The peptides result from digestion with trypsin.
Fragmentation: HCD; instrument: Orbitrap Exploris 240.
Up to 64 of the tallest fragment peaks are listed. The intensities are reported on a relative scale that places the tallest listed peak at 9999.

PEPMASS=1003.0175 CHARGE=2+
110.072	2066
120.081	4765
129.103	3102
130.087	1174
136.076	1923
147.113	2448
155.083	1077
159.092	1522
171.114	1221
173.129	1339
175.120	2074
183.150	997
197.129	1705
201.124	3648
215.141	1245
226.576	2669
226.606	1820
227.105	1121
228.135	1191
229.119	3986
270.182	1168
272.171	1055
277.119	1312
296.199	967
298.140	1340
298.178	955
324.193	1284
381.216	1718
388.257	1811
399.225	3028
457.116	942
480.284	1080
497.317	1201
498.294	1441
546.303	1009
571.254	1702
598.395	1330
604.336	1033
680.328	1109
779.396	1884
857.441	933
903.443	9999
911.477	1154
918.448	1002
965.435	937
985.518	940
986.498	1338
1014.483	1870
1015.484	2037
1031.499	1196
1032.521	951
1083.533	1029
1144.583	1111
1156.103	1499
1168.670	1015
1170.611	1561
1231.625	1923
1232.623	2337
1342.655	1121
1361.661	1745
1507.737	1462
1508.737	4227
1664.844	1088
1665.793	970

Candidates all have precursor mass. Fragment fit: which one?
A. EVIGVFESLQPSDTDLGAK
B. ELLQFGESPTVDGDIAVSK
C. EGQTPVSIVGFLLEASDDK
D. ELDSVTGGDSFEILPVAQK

EVIGVFESLQPSDTDLGAK, listed as A. Matched b and y ions: 11 for A, 1 for B, 2 for C and 1 for D.

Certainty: confident
Marked peaks: 903.44 is y9 | 120.08 is imm F | 229.12 is b2 | 201.12 is a2 | 129.10 is y1-H2O | 399.23 is b4 | 147.11 is y1 | 1232.62 is y12 iso1 | 1015.48 is y10-NH3 iso1 | 1231.63 is y12 | 1014.48 is y10-NH3 | 388.26 is y4 | 381.22 is b4-H2O | 1507.74 is y14 | 498.29 is b5 | 277.12 is FE internal | 324.19 is b3-H2O | 171.11 is IG internal | 1031.50 is y10 | 130.09 is y1-NH3 | 270.18 is VIG internal | 1342.66 is y13-H2O | 1144.58 is y11 | 480.28 is b5-H2O | 604.34 is y6